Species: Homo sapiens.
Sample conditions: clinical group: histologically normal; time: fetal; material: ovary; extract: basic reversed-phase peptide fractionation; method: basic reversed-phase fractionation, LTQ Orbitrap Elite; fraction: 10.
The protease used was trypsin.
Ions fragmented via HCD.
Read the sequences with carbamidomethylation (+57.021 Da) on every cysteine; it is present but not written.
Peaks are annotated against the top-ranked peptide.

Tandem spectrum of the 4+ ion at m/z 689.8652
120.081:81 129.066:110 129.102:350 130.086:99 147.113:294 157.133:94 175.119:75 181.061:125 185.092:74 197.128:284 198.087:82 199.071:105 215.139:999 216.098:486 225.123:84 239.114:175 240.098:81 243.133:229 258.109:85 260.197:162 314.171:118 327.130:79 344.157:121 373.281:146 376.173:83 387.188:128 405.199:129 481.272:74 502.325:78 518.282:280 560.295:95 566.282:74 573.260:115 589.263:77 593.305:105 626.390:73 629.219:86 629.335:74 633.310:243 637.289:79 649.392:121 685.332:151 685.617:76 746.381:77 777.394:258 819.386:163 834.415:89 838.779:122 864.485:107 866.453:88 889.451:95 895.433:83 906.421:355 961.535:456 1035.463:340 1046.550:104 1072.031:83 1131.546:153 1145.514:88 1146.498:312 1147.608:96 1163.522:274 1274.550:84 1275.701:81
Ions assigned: y1+ +K 147.113 | y2+ +L 260.197 | y3+ +L 373.281 | y4+ +E 502.325 | y5+ +F 649.392 | y7+ +SQ 864.485 | y8+ +P 961.535 | y8++ 481.272 | y10+ +AD 1147.608 | y11+ +K 1275.701 | y18++ 1046.550 | y20+++ +TH 777.394 | y22+++ +AI 838.779 | y22++++ 629.335 | b2+ +EI 243.133 | b3+ +A 314.171 | y1-H2O+ 129.102 | y1-NH3+ 130.086 | b2-H2O+ 225.123 | b16-H2O++ 889.451 | a2+ 215.139 | prec-NH3++++ 685.617 | internal THH 376.173 | internal PSQFE 589.263 | immonium F 120.081
Ranking:
  EIAITHHVKEGHEKADPSQFELLK (confidence 0.99)
Calculated monoisotopic mass: 2755.4293 Da
Intensity explained: 44%
Species: Homo sapiens
Neutral mass: 2755.432 Da